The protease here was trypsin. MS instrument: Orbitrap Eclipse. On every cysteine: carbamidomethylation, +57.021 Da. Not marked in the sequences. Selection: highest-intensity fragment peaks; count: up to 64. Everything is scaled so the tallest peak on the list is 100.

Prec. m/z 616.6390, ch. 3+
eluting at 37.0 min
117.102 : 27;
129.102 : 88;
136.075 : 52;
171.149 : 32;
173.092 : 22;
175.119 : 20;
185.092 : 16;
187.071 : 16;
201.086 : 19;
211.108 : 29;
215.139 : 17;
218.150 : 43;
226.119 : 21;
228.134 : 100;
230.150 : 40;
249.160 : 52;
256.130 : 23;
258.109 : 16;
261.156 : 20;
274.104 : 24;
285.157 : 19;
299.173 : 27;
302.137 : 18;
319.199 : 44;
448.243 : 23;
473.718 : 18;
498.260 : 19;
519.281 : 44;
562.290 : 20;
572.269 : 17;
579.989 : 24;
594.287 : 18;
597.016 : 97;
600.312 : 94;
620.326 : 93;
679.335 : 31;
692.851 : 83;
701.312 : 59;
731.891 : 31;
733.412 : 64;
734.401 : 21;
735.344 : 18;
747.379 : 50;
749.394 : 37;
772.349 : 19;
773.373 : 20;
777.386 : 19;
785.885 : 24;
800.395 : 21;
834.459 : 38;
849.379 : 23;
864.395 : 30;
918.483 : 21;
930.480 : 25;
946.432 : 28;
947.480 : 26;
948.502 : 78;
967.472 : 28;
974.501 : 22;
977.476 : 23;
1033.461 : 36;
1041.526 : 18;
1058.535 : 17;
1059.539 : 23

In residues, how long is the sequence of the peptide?
It contains 18 residues.

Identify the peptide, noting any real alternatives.
VQAESGEAQNTLTAETKA (0.99)

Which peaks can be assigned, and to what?
y2 +KA 218.150
y3 +T 319.199
y4 +E 448.243
y5 +A 519.281
y6 +T 620.326
y7 +L 733.412
y8 +T 834.459
y9 +N 948.502
b2 +VQ 228.134
b3 +A 299.173
b6 +ESG 572.269
b7 +E 701.312
b8 +A 772.349
y10-NH3 1059.539
b2-NH3 211.108
int(GEA) 258.109
int(ESG) 274.104
int(TAE) 302.137